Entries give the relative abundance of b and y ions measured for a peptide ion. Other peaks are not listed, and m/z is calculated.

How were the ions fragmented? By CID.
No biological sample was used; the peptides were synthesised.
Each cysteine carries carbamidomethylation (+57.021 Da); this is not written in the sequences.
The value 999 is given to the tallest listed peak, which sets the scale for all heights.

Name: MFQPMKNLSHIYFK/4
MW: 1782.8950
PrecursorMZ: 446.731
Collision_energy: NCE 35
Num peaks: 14
279.116 20 b(2)
405.532 20 b(10)+++
427.566 20 y(10)+++
439.207 10 b(7)++
457.245 20 y(3)
459.916 60 y(11)+++
497.581 310 b(12)+++
502.603 30 y(12)+++
546.604 10 b(13)+++
551.625 999 y(13)+++
570.329 40 y(4)
575.324 30 y(9)++
640.845 10 y(10)++
689.371 290 y(11)++

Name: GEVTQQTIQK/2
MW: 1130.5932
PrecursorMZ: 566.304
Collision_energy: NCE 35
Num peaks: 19
187.071 110 b(2)
275.171 171 y(2)
286.140 195 b(3)
373.214 24 y(6)++
387.187 268 b(4)
388.255 268 y(3)
423.738 207 y(7)++
473.272 914 y(8)++
489.303 585 y(4)
515.246 195 b(5)
537.793 24 y(9)++
617.362 621 y(5)
643.305 280 b(6)
744.352 158 b(7)
745.420 560 y(6)
846.468 999 y(7)
857.436 244 b(8)
945.536 183 y(8)
985.495 451 b(9)

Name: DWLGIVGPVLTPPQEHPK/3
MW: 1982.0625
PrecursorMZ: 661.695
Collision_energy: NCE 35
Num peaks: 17
255.637 20 y(4)++
302.114 190 b(2)
415.198 110 b(3)
416.719 10 y(7)++
467.243 10 y(8)++
472.219 70 b(4)
585.303 260 b(5)
621.846 100 y(11)++
638.326 10 y(5)
650.356 649 y(12)++
684.372 190 b(6)
699.891 869 y(13)++
741.393 30 b(7)
756.433 140 y(14)++
784.943 999 y(15)++
832.431 40 y(7)
841.485 699 y(16)++

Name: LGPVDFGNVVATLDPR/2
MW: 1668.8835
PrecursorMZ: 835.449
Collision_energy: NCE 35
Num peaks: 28
268.166 20 b(3)
272.172 609 y(2)
367.234 30 b(4)
387.199 40 y(3)
482.261 110 b(5)
500.283 30 y(4)
601.330 140 y(5)
629.329 50 b(6)
672.367 240 y(6)
686.351 30 b(7)
701.870 40 y(13)++
750.396 70 y(14)++
771.436 270 y(7)
778.907 20 y(15)++
800.394 30 b(8)
870.504 70 y(8)
899.462 110 b(9)
984.547 60 y(9)
998.531 110 b(10)
1041.569 250 y(10)
1069.568 100 b(11)
1170.615 40 b(12)
1188.637 230 y(11)
1283.699 60 b(13)
1303.664 190 y(12)
1398.726 999 b(14)
1402.733 30 y(13)
1495.779 10 b(15)

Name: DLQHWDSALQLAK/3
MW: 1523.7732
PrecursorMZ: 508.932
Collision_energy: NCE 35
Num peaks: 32
147.113 30 y(1)
218.150 100 y(2)
229.118 260 b(2)
230.150 30 y(4)++
286.692 200 y(5)++
322.211 90 y(6)++
331.234 130 y(3)
340.661 30 b(5)++
357.177 50 b(3)
365.727 140 y(7)++
398.175 360 b(6)++
423.240 30 y(8)++
441.691 380 b(7)++
459.293 689 y(4)
477.209 370 b(8)++
494.236 40 b(4)
516.280 40 y(9)++
533.751 220 b(9)++
572.377 899 y(5)
584.809 200 y(10)++
597.781 150 b(10)++
643.414 270 y(6)
648.838 999 y(11)++
654.323 270 b(11)++
680.315 100 b(5)
689.841 290 b(12)++
705.380 10 y(12)++
730.446 250 y(7)
795.342 120 b(6)
845.473 30 y(8)
882.374 60 b(7)
953.411 130 b(8)

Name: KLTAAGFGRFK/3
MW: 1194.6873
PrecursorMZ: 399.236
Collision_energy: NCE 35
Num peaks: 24
147.113 60 y(1)
225.645 10 y(3)++
242.186 20 b(2)
243.158 20 b(5)++
254.156 30 y(4)++
294.181 10 y(2)
327.690 150 y(5)++
343.234 20 b(3)
356.200 210 y(6)++
391.719 50 y(7)++
414.271 20 b(4)
427.238 130 y(8)++
450.282 20 y(3)
451.764 30 b(9)++
477.761 999 y(9)++
485.308 40 b(5)
507.304 180 y(4)
525.298 350 b(10)++
534.303 819 y(10)++
542.330 90 b(6)
654.372 40 y(5)
711.394 50 y(6)
782.431 30 y(7)
853.468 10 y(8)

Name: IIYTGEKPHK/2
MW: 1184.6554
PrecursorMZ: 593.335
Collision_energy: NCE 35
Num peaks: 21
227.175 170 b(2)
284.172 10 y(2)
348.195 20 y(6)++
381.224 130 y(3)
390.239 110 b(3)
398.719 40 y(7)++
480.251 999 y(8)++
491.286 100 b(4)
509.319 140 y(4)
520.282 60 b(9)++
536.793 200 y(9)++
548.308 20 b(5)
638.362 50 y(5)
677.350 180 b(6)
695.383 280 y(6)
796.431 390 y(7)
805.445 60 b(7)
902.498 10 b(8)
959.495 739 y(8)
1039.557 170 b(9)
1072.579 10 y(9)

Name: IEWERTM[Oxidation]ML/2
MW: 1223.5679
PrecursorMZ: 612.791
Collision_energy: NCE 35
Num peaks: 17
243.134 230 b(2)
410.178 70 y(3)
429.213 50 b(3)
481.724 140 b(7)++
491.728 430 y(7)++
511.225 70 y(4)
547.244 999 b(8)++
556.249 60 y(8)++
558.256 70 b(4)
667.327 150 y(5)
714.357 120 b(5)
796.369 160 y(6)
815.405 100 b(6)
962.440 40 b(7)
982.448 749 y(7)
1093.480 50 b(8)
1111.491 40 y(8)

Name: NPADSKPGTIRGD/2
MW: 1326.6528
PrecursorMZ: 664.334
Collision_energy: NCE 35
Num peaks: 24
212.103 30 b(2)
283.140 30 b(3)
347.167 20 y(3)
398.167 190 b(4)
422.238 10 y(8)++
460.251 30 y(4)
465.754 60 y(9)++
485.199 100 b(5)
523.267 40 y(10)++
558.786 140 y(11)++
561.299 50 y(5)
569.304 50 b(11)++
597.815 40 b(12)++
607.312 320 y(12)++
613.294 170 b(6)
618.321 50 y(6)
710.347 10 b(7)
715.373 999 y(7)
843.468 70 y(8)
868.416 10 b(9)
930.500 410 y(9)
981.500 20 b(10)
1045.527 170 y(10)
1116.564 30 y(11)

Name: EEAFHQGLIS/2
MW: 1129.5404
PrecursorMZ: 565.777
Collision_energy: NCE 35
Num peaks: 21
219.134 180 y(2)
259.092 40 b(2)
330.130 20 b(3)
332.218 10 y(3)
389.239 20 y(4)
400.172 20 b(7)++
436.735 50 y(8)++
456.714 80 b(8)++
477.198 20 b(4)
501.256 20 y(9)++
513.256 999 b(9)++
517.298 40 y(5)
614.257 40 b(5)
654.357 80 y(6)
742.315 20 b(6)
799.337 30 b(7)
801.425 40 y(7)
872.462 90 y(8)
912.421 280 b(8)
1001.505 10 y(9)
1025.505 20 b(9)

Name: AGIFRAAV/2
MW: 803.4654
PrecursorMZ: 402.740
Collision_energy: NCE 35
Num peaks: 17
118.086 60 y(1)
129.066 20 b(2)
189.123 50 y(2)
242.150 200 b(3)
260.160 30 y(3)
308.682 10 b(6)++
338.711 779 y(6)++
344.200 450 b(7)++
367.221 70 y(7)++
389.218 60 b(4)
416.262 180 y(4)
545.319 110 b(5)
563.330 999 y(5)
616.357 110 b(6)
676.414 100 y(6)
687.394 589 b(7)
733.436 80 y(7)

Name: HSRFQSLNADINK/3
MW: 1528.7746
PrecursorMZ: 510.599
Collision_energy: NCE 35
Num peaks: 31
147.113 24 y(1)
225.098 24 b(2)
245.137 24 y(4)++
261.156 107 y(2)
264.638 12 b(4)++
328.667 59 b(5)++
337.677 24 y(6)++
372.183 95 b(6)++
374.240 333 y(3)
381.199 24 b(3)
394.219 36 y(7)++
428.725 166 b(7)++
437.735 71 y(8)++
485.746 178 b(8)++
489.267 119 y(4)
501.764 345 y(9)++
521.265 143 b(9)++
528.268 24 b(4)
560.304 119 y(5)
578.778 999 b(10)++
635.320 202 b(11)++
653.349 95 y(11)++
656.326 83 b(5)
674.347 202 y(6)
692.342 428 b(12)++
696.865 511 y(12)++
743.358 36 b(6)
787.431 36 y(7)
856.442 48 b(7)
874.463 48 y(8)
1156.549 12 b(10)

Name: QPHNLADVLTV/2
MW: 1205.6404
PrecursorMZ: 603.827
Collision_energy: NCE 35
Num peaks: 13
219.134 271 y(2)
332.218 87 y(3)
431.286 119 y(4)
438.222 109 b(8)++
494.764 250 b(9)++
539.798 11 y(10)++
545.288 999 b(10)++
546.313 358 y(5)
590.305 33 b(5)
661.342 54 b(6)
776.369 65 b(7)
875.437 217 b(8)
988.521 543 b(9)

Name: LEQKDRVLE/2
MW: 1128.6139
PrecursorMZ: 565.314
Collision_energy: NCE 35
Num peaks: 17
243.134 150 b(2)
261.145 80 y(2)
371.193 140 b(3)
385.711 50 b(6)++
435.246 999 b(7)++
444.251 320 y(7)++
491.788 539 b(8)++
508.772 90 y(8)++
516.314 170 y(4)
614.314 100 b(5)
631.341 290 y(5)
759.436 250 y(6)
770.416 50 b(6)
869.484 180 b(7)
887.495 190 y(7)
982.568 40 b(8)
1016.537 10 y(8)